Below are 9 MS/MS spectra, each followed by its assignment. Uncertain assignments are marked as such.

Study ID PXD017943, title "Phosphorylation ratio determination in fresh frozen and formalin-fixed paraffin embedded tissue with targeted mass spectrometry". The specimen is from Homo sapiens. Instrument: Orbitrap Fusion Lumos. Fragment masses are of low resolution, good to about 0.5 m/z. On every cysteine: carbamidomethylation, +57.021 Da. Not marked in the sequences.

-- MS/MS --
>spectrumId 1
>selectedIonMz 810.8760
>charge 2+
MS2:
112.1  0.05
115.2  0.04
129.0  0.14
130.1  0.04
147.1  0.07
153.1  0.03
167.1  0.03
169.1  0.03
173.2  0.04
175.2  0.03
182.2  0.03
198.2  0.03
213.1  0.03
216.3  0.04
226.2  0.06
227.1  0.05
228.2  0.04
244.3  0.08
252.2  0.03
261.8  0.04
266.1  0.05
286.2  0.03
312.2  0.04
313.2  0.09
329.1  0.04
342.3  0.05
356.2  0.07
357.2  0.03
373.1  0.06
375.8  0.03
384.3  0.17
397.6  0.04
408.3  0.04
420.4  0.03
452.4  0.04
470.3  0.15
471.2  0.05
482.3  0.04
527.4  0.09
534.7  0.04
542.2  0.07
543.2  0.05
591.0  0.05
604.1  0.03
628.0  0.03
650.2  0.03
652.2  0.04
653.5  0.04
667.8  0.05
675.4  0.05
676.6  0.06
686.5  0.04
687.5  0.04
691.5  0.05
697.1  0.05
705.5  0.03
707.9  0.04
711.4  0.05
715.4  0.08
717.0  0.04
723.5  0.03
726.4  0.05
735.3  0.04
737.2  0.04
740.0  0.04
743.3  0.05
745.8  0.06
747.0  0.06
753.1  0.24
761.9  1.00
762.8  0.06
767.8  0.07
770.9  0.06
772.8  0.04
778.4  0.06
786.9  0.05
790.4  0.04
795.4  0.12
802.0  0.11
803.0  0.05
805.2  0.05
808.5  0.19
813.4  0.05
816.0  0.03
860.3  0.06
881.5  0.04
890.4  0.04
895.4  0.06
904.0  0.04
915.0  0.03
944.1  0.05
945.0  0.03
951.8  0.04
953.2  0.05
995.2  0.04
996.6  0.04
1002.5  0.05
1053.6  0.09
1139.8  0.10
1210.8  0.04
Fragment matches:
* 147.1 = y1
* 373.1 = y3
* 470.3 = y4
* 527.4 = y5
* 711.4 = y7
* 808.5 = y8
* 895.4 = y9
* 1139.8 = y11
* 1210.8 = y12
* 244.3 = b2
* 482.3 = b4
* 726.4 = b6
* 813.4 = b7
* 790.4 = y8-H2O
* 226.2 = b2-H2O
* 313.2 = b3-H3PO4
* 384.3 = b4-H3PO4
* 715.4 = b7-H3PO4
* 795.4 = b7-H2O
* 996.6 = b10-H3PO4
* 1053.6 = b11-H3PO4
* 129.0 = a1 or y1-H2O
* 761.9 = p-H3PO4++
* 802.0 = p-H2O++
* 471.2 = y4 M+1
What it could be: {"RSS(ph)APFSPPSGPPEK": "likely", "RS(ph)SAPFSPPSGPPEK": "long shot"}
The peaks do not settle the modification site.

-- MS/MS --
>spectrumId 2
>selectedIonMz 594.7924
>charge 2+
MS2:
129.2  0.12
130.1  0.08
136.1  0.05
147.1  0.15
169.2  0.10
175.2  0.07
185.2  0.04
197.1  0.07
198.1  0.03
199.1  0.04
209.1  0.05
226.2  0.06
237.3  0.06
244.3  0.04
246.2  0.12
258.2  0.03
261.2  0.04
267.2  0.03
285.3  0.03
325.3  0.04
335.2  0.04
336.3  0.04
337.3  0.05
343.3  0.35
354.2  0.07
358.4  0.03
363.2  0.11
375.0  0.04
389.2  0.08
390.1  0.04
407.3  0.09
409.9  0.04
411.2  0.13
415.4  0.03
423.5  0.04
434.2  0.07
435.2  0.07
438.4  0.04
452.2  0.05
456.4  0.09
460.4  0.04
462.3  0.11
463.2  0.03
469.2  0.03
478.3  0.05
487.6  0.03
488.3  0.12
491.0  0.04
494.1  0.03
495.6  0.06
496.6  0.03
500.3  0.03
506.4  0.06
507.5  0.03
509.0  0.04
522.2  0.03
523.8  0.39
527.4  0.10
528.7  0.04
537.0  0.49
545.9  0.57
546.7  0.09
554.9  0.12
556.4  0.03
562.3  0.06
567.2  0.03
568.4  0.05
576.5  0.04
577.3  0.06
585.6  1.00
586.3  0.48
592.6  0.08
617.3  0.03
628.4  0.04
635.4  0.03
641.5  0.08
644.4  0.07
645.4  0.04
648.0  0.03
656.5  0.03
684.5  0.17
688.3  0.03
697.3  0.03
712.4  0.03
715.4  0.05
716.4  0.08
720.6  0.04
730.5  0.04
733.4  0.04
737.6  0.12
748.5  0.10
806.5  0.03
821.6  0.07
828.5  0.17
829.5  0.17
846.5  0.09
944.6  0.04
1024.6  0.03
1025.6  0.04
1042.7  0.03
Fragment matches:
* 175.2 = y1
* 246.2 = y2
* 488.3 = y4
* 684.5 = y6
* 821.6 = y7
* 411.2 = y7++
* 568.4 = y5-NH3
* 407.3 = b4-H3PO4
* 506.4 = b5-H3PO4
* 716.4 = b7-H3PO4
* 545.9 = p-H3PO4++
What it could be: {"T(ph)SVHVPLEAR": "toss-up", "TS(ph)VHVPLEAR": "toss-up"}
The peaks do not settle the modification site.

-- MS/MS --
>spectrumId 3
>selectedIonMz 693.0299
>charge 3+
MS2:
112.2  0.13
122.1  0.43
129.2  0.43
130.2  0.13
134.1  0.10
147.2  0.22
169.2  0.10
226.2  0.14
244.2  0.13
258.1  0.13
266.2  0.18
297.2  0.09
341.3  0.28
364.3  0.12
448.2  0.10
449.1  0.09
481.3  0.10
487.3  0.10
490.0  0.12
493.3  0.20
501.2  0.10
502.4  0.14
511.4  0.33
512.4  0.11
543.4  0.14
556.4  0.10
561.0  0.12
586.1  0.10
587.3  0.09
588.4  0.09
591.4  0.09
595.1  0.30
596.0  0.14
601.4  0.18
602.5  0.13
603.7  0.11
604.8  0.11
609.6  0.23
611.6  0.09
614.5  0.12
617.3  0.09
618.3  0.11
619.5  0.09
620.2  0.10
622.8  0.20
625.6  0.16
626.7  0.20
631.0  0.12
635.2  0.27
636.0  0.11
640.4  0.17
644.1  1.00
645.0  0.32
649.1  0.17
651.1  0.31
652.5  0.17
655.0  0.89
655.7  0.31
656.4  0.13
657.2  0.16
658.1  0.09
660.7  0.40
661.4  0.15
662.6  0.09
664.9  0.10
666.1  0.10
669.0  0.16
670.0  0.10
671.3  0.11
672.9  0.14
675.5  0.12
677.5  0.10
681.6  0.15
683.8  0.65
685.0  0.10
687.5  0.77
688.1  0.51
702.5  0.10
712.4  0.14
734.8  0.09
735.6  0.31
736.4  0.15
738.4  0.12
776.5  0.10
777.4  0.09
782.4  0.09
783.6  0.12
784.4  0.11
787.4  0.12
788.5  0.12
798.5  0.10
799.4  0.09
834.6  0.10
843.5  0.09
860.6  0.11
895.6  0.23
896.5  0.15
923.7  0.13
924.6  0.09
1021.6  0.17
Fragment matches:
* 147.2 = y1
* 244.2 = y2
* 341.3 = y3
* 614.5 = y6
* 798.5 = y8
* 895.6 = y9
* 651.1 = y12++
* 735.6 = y14++
* 834.6 = y16++
* 655.7 = y19+++
* 511.4 = b5
* 776.5 = b8
* 129.2 = y1-H2O
* 683.8 = b14-H3PO4++
* 591.4 = b12-H3PO4++ or b6-NH3
* 660.7 = p-H3PO4+++
* 512.4 = b5 M+1
* 896.5 = y9 M+1
What it could be: {"IPAKTPPAPKT(ph)PPSSGEPPK": "near certain"}
Chemical formula: C91H150N23O30P
Intensity explained: 24%

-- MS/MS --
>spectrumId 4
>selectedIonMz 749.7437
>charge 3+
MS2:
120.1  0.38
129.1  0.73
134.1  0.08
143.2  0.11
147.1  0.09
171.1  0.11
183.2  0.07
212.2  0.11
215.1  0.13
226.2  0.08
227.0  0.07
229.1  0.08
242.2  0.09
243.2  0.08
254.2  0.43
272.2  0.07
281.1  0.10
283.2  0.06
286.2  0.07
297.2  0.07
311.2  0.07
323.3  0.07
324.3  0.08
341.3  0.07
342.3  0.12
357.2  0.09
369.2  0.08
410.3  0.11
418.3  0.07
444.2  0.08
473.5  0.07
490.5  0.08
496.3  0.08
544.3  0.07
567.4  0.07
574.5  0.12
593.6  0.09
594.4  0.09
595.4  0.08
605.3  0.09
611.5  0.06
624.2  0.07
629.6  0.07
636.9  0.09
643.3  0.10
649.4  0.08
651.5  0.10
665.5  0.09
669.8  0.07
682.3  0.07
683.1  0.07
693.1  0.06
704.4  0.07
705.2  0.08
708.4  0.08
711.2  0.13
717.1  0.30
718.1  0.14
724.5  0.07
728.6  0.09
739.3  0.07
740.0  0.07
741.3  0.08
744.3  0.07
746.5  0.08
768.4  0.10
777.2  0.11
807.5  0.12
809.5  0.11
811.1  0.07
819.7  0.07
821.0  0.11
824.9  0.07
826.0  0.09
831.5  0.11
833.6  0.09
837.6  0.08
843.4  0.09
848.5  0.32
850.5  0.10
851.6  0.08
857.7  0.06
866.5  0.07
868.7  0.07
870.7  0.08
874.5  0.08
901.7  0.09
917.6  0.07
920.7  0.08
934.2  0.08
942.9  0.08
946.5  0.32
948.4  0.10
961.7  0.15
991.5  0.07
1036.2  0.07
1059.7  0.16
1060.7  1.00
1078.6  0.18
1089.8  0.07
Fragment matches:
* 147.1 = y1
* 418.3 = y4
* 574.5 = y6
* 850.5 = y8
* 1060.7 = y10
* 651.5 = y12++
* 870.7 = y16++
* 341.3 = b3
* 605.3 = b5
* 831.5 = b7
* 946.5 = b8
* 1059.7 = b9
* 837.6 = b14++
* 323.3 = b3-H2O
* 410.3 = b4-H3PO4
* 848.5 = b8-H3PO4
* 961.7 = b9-H3PO4
* 1089.8 = b10-H3PO4
* 226.2 = a2
* 129.1 = a1 or y1-H2O
* 254.2 = b2 or b5-H3PO4++
* 665.5 = y18+++ or y19-H3PO4+++
* 717.1 = p-H3PO4+++
* 120.1 = imm F
What it could be: {"RPSS(ph)PLIDIKPIEFGVLSAK": "very likely", "RPS(ph)SPLIDIKPIEFGVLSAK": "long shot"}
The peaks do not settle the modification site.
Chemical formula: C100H168N25O31P
Intensity explained: 44%

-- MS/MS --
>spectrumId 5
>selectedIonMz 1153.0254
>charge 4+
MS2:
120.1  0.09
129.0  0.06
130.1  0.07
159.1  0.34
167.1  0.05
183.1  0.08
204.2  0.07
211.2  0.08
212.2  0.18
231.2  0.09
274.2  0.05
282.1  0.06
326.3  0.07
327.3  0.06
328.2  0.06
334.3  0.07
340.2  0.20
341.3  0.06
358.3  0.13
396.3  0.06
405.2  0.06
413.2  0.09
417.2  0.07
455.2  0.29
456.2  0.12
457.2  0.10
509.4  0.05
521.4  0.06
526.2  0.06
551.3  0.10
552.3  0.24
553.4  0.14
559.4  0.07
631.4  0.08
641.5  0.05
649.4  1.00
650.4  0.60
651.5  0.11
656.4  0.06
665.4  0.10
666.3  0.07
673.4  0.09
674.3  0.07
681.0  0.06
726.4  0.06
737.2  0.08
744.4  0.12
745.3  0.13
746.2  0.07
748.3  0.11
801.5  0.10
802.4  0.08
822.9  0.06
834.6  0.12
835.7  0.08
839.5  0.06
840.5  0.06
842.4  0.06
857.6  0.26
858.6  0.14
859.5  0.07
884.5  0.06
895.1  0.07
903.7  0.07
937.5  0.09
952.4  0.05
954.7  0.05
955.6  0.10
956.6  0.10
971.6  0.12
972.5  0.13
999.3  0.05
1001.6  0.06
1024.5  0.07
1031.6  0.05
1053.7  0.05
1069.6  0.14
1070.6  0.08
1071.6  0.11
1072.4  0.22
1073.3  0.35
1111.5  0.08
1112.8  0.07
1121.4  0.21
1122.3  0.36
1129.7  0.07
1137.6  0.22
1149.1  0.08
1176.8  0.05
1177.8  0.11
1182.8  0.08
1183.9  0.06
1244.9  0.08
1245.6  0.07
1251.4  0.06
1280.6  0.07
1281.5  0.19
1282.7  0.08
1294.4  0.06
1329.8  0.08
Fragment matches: none
What it could be: no reliable match

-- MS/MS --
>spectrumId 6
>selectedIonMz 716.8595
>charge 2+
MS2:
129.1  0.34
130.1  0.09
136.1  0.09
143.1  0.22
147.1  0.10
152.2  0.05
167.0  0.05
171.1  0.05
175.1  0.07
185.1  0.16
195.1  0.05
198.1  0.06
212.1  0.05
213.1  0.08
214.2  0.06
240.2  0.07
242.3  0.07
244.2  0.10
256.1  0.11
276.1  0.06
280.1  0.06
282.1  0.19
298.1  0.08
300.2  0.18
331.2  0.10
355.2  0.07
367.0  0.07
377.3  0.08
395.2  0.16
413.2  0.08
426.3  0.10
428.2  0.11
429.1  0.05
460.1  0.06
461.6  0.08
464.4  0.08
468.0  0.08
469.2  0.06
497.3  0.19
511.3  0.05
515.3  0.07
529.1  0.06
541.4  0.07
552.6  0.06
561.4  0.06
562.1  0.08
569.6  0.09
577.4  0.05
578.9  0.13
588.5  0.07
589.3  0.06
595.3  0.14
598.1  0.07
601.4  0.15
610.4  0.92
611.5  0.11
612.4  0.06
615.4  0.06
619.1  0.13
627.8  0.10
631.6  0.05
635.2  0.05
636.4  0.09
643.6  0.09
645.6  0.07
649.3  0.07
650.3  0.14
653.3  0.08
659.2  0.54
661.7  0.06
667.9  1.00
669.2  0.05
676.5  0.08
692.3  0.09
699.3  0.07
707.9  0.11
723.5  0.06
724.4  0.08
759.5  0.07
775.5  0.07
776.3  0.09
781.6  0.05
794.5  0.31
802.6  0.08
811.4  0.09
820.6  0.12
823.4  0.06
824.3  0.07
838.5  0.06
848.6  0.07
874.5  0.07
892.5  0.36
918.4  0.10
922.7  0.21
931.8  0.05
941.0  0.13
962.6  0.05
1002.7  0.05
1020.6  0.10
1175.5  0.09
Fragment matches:
* 147.1 = y1
* 331.2 = y3
* 595.3 = y5
* 892.5 = y8
* 1020.6 = y9
* 659.2 = y12++
* 213.1 = b2
* 300.2 = b3
* 413.2 = b4
* 541.4 = b5
* 838.5 = b8
* 129.1 = y1-H2O
* 497.3 = y5-H3PO4
* 794.5 = y8-H3PO4
* 874.5 = y8-H2O
* 922.7 = y9-H3PO4
* 1002.7 = y9-H2O
* 195.1 = b2-H2O
* 282.1 = b3-H2O
* 395.2 = b4-H2O
* 820.6 = b8-H2O
* 185.1 = a2
* 667.9 = p-H3PO4++
* 707.9 = p-H2O++
What it could be: {"DPSIKPVTPS(ph)PSK": "toss-up", "DPSIKPVTPSPS(ph)K": "toss-up"}
The peaks do not settle the modification site.

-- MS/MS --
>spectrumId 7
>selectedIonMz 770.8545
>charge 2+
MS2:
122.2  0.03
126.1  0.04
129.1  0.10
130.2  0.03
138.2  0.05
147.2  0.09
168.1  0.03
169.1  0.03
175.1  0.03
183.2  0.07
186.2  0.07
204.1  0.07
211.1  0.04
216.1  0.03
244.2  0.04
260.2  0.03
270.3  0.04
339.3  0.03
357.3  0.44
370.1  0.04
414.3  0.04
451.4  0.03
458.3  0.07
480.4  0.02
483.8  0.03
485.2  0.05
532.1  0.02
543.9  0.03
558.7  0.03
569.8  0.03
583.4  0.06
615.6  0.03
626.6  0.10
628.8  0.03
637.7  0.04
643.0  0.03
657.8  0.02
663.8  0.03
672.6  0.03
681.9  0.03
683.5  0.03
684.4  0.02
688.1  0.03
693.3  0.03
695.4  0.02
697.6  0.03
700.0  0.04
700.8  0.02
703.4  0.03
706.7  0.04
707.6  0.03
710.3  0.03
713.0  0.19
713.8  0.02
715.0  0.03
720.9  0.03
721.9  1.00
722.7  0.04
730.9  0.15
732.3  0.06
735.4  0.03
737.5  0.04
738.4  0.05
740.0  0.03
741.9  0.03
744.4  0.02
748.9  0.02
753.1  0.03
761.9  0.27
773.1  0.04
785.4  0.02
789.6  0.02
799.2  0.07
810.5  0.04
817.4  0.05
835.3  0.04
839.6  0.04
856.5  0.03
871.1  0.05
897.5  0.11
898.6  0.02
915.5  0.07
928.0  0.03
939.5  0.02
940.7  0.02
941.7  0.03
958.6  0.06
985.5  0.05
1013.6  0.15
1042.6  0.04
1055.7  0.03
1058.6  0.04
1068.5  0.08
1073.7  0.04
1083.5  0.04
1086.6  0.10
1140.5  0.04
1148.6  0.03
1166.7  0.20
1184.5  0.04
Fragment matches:
* 147.2 = y1
* 744.4 = y7
* 915.5 = y9
* 626.6 = b6
* 1166.7 = b12
* 129.1 = y1-H2O
* 357.3 = y3-H2O
* 583.4 = y5-NH3
* 897.5 = y9-H2O
* 1068.5 = b12-H3PO4
* 1148.6 = b12-H2O
* 721.9 = p-H3PO4++
* 761.9 = p-H2O++
What it could be: {"KT(ph)AASSNGSGQPLDK": "long shot", "KTAAS(ph)SNGSGQPLDK": "long shot", "ENLGWQKLES(ph)EK": "long shot"}

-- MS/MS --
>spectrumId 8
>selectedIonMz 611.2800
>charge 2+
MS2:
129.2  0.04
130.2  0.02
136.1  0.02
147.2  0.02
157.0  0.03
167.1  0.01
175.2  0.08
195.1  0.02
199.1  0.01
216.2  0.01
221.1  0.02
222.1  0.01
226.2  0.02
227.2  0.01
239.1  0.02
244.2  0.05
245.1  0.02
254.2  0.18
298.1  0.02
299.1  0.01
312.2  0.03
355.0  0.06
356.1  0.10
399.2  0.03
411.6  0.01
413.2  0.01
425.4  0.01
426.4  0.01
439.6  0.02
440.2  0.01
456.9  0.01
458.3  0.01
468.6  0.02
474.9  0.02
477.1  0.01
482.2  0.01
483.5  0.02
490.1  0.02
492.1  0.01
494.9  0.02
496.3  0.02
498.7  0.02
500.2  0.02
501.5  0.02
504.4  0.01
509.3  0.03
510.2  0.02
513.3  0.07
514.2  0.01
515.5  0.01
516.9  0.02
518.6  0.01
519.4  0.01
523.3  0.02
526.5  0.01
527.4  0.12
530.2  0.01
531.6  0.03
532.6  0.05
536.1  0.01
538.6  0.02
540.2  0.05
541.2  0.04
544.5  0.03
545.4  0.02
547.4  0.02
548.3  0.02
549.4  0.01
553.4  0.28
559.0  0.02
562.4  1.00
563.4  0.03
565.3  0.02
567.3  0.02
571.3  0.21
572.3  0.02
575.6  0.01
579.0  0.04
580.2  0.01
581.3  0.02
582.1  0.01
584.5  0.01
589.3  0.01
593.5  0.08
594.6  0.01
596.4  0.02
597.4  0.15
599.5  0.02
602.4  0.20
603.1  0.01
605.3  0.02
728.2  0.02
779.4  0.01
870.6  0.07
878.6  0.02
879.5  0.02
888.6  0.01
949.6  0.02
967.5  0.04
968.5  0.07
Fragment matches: none
What it could be: unidentified

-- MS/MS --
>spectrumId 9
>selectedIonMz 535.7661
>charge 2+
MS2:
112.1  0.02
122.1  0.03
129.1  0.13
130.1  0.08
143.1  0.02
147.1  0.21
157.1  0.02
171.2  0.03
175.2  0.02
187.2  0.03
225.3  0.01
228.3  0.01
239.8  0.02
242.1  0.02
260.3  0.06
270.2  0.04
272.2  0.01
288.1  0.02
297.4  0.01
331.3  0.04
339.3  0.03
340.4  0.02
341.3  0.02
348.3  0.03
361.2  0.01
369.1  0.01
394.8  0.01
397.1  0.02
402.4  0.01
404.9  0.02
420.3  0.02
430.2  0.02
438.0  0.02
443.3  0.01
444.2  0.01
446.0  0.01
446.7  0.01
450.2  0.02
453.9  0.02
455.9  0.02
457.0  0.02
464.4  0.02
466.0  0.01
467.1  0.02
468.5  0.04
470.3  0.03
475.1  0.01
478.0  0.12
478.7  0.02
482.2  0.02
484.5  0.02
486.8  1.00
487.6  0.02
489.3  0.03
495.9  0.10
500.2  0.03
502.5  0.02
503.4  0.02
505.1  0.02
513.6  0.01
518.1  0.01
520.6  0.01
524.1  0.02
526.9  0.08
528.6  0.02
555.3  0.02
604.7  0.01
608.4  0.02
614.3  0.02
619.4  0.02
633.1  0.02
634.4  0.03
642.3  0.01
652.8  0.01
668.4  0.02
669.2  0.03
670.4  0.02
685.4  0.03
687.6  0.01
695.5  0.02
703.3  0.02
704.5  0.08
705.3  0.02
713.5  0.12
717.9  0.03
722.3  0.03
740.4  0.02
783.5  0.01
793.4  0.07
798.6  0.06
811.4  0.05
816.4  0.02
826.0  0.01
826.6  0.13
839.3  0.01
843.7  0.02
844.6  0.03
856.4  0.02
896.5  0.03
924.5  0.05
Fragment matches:
* 147.1 = y1
* 260.3 = y2
* 331.3 = y3
* 740.4 = b7
* 811.4 = b8
* 924.5 = b9
* 129.1 = y1-H2O
* 171.2 = b2-H3PO4
* 642.3 = b7-H3PO4
* 722.3 = b7-H2O
* 793.4 = b8-H2O
* 826.6 = b9-H3PO4
* 713.5 = b8-H3PO4 or y7-H2O
* 486.8 = p-H3PO4++
* 526.9 = p-H2O++
What it could be: {"ST(ph)ANTGKALK": "toss-up", "S(ph)TANTGKALK": "long shot", "RLS(ph)ESSALK": "long shot", "STANT(ph)GKALK": "long shot"}